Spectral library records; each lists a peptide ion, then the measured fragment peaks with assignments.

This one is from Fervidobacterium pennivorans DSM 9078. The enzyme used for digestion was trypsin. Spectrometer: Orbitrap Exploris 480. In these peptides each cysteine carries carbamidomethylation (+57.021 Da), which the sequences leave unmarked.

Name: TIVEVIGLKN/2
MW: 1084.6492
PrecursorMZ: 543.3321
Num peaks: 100
120.08 999
129.10 656
130.05 14
130.09 16
133.06 32 y1
136.08 64
141.10 23
142.12 22
143.12 29
147.08 19
147.11 29
155.12 48
157.13 15
159.09 14
165.05 18
165.10 16
166.09 32
169.13 23
171.11 13
173.13 32
175.09 37
175.12 16
182.08 29
183.11 54
185.17 23
187.14 784 a2
197.13 14 b2-H2O
200.14 306
201.12 43
202.08 20
213.16 15
215.14 237 b2
217.10 147
226.12 14
226.55 167
228.14 69
228.17 48
229.12 79
234.12 31
242.15 62
242.19 34
244.13 17 y2-NH3
245.09 84
261.16 124 y2
262.12 129
270.18 17 int(VIG)
277.15 22
284.16 24
285.12 13
287.10 14
294.18 116
299.21 20 int(GLK)
314.21 28 b3
319.20 17
328.19 56 int(VEV)
341.22 14
343.20 19
374.24 20 y3
393.25 26
399.22 36 int(EVIG)
405.18 12
412.29 17 int(IGLK)
414.24 14 y4-NH3
430.23 37
431.26 78 y4
434.17 16
443.25 32 b4
498.29 37
503.30 15
504.29 19
512.31 18
521.31 23
529.28 23
531.31 13
545.35 19
563.27 13
583.38 14
611.38 19
634.39 20
635.39 32
643.42 61 y6
658.33 14
675.34 14
676.35 32
710.36 20
736.44 16
737.44 20
755.44 18 y7-NH3
772.46 71 y7
773.45 29
805.47 14
822.47 16
823.48 68
854.50 18 y8-NH3
857.42 17
858.42 35
871.52 176 y8
920.50 20
921.49 20
937.52 46
Confidence: almost certain, 99%

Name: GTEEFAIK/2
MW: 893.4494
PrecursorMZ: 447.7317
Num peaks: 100
120.08 945 immonium F
129.07 100
129.10 999 y1-H2O
130.05 37
130.07 36
130.09 516 y1-NH3
131.08 503 a2
136.08 370
141.07 190 b2-H2O
141.10 58
143.12 92
146.09 37
147.11 793 y1
149.02 32
149.04 38
157.13 48
159.08 299 b2
169.10 42
171.11 49
175.12 113
185.13 39
185.16 44
195.08 32
200.10 36
201.12 36
203.10 87
212.10 39
213.09 45
215.14 32
219.11 55
226.12 73
226.55 202
231.10 58
240.10 103
241.08 44
242.15 79
242.18 35 y2-H2O
249.16 51
254.61 143
259.09 51
260.20 222 y2
262.63 65
263.12 133
270.11 68 b3-H2O
276.17 47
277.12 40
286.15 40
294.18 298
297.16 156
298.66 72
312.17 36
312.66 33
331.23 177 y3
343.01 37
348.15 113 int(EFA)
352.21 76
361.02 98
369.14 39
388.15 145 int(EEF-H2O)
406.16 107 int(EEF)
407.26 55
410.24 73
424.72 118
438.73 85 precursor-H2O++
442.58 83
459.19 97
460.24 298
477.20 106 int(EEFA)
478.30 185 y4
497.24 47
502.78 36
508.22 70
516.78 64
525.24 548
535.32 115
544.31 53
557.30 36
589.33 49 y5-H2O
596.31 105
603.34 108
606.37 134
607.35 212 y5
613.34 38
617.26 58 b6-H2O
618.32 95
624.31 160
681.37 56
703.41 150
718.38 124 y6-H2O
726.36 32
736.39 401 y6
766.46 37
781.39 67
782.38 32
794.45 36
848.44 45
849.42 44
891.49 36
894.51 45
919.47 163
Confidence: almost certain, 99%

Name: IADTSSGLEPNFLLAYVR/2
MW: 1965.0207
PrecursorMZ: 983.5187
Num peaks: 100
120.08 44 immonium F
129.10 49
136.08 27 immonium Y
143.12 18 int(GL-CO)
157.13 69 a2
159.09 27
171.08 24 int(TS-H2O)
171.11 18 int(GL)
175.12 93 y1
185.13 99 b2
189.09 28 int(TS)
201.12 22
212.10 22 int(PN)
216.10 25
217.08 66 int(DT)
226.55 113
240.13 16 int(SGL-H2O)
242.15 15
243.13 16 int(LE)
254.15 20
258.11 22
258.14 30 int(SGL)
268.09 16
270.11 31 int(ADT-H2O)
272.16 16 a3
274.19 48 y2
286.10 26
288.12 45 int(ADT)
300.16 113 b3
316.13 28
317.18 16
339.13 26
345.18 18 int(SSGL)
356.18 15
357.14 27
359.17 24 int(PNF)
369.18 14
383.19 18 b4-H2O
387.19 21 int(SGLE)
401.20 48 b4
428.22 20
437.25 68 y3
442.22 18
444.17 22
446.22 17
470.22 29
472.26 24 int(PNFL)
474.22 19
488.23 19
501.19 16
508.29 103 y4
509.30 20
519.20 16
539.25 18
557.25 28 b6-H2O
561.25 16
575.27 18 b6
585.33 17 int(PNFLL)
596.26 24
604.29 18 a7
614.28 47 b7-H2O
621.37 87 y5
632.29 53 b7
656.37 15 int(PNFLLA)
672.29 15
717.37 17
727.35 22 b8-H2O
734.46 53 y6
743.32 21
745.36 27
761.32 19
819.44 15
821.37 31
856.41 16 b9-H2O
874.42 28 b9
881.52 39 y7
968.47 15
995.57 25 y8
1039.49 16
1075.58 21 y9-NH3
1092.62 999 y9
1095.61 23
1167.55 15
1203.66 31 y10-H2O
1204.66 33 y10-H2O isotope
1221.66 363 y10
1305.71 15
1334.74 102 y11
1391.77 247 y12
1418.79 14
1429.67 15
1461.78 17 y13-NH3
1478.80 218 y13
1532.88 21
1547.81 15 y14-H2O
1565.83 146 y14
1666.88 26 y15
1667.88 30 y15 isotope
1781.92 29 y16
1783.90 18
Confidence: almost certain, 99%

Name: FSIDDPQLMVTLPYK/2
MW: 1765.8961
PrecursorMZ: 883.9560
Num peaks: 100
120.08 823 immonium F
125.07 241
126.05 83
129.10 486 y1-H2O
130.07 77
130.09 92 y1-NH3
136.08 214 immonium Y
147.11 237 y1
157.10 109
159.09 128
173.13 251
175.12 134
183.15 86
185.09 76
187.11 75
199.18 67
200.06 78
201.12 251
205.10 66
207.11 363 a2
211.14 84
215.14 93
217.10 142 b2-H2O
224.12 66
225.12 81
226.12 316
226.54 299
226.57 143
229.12 95
232.12 496
233.10 69
233.13 174
234.13 63
235.11 499 b2
240.14 65
244.17 119
258.15 100
259.09 125
261.12 152
276.16 142
302.12 113
310.18 147 y2
316.15 97
320.13 109
330.18 153 b3-H2O
332.16 69 int(MVT)
339.20 194 int(PQL)
340.18 170
344.15 189 int(IDD)
389.22 65
397.22 183
407.23 922 y3
413.24 76
415.20 96
427.25 76
431.17 136 int(SIDD)
454.23 64 int(DPQL)
463.22 104 b4
470.24 107 int(PQLM)
486.29 999
520.31 156 y4
578.25 100
585.27 72
595.34 156 y10++
600.38 107
608.37 68
621.36 219 y5
652.36 93
657.37 94
670.37 73
697.44 150
700.30 63
720.43 170 y6
737.41 140
755.43 104
758.43 82
765.43 95
783.44 94
785.39 67
851.47 262 y7
865.50 221
866.49 288
875.43 106 precursor-NH3++
964.55 228 y8
978.52 237
995.51 74
999.49 63
1005.52 63
1010.52 120
1034.52 132
1035.53 134
1090.56 101
1092.60 130 y9
1147.61 68
1189.66 673 y10
1234.64 181
1304.71 124 y11
1308.69 103
1333.72 77
1419.72 296 y12
Confidence: almost certain, 99%

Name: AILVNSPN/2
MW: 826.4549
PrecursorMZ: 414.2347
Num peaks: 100
120.08 297
120.09 16
127.05 91
129.10 240
130.09 79
133.06 129 y1
136.08 147
141.07 18
141.10 19
143.12 25
145.06 28
147.11 111
157.06 16
157.10 30
157.13 999 a2
158.09 43
159.08 35
159.09 25
167.08 20
169.13 16
171.11 29
174.09 26
175.12 178
183.15 19
185.09 44
185.13 465 b2
185.16 137
186.12 42
187.07 51
199.18 31
201.12 73
202.08 62
213.09 90 y2-NH3
213.16 90
214.12 30
215.14 18
226.55 109
227.17 38
228.14 17
230.11 683 y2
233.64 20
235.11 36
245.08 43
253.19 20
254.11 20
260.20 29
271.17 44
273.12 21
276.17 23
282.11 28
283.14 47
287.15 22
287.65 28
288.20 41
298.21 155 b3
299.13 40 y3-H2O
300.12 17 y3-NH3
300.16 29
301.15 28 int(VNS)
316.11 30
317.15 122 y3
327.20 54 int(LVN)
344.98 23
356.71 24
358.16 27
379.74 17
383.28 44
384.27 29
386.21 26
387.20 18
396.22 23
397.14 17
397.28 20 b4
401.29 108
404.22 54
429.20 32
436.23 68
457.75 19
467.26 18
485.27 16
499.29 30
508.27 38
512.31 25
517.31 69
518.31 19
530.33 219
565.42 20
574.29 21
585.41 29
626.32 20 y6-NH3
628.33 25
630.40 25
636.46 20
637.46 30
645.36 662
664.45 27
665.46 37
716.39 819
744.46 24
758.48 36
Confidence: almost certain, 98%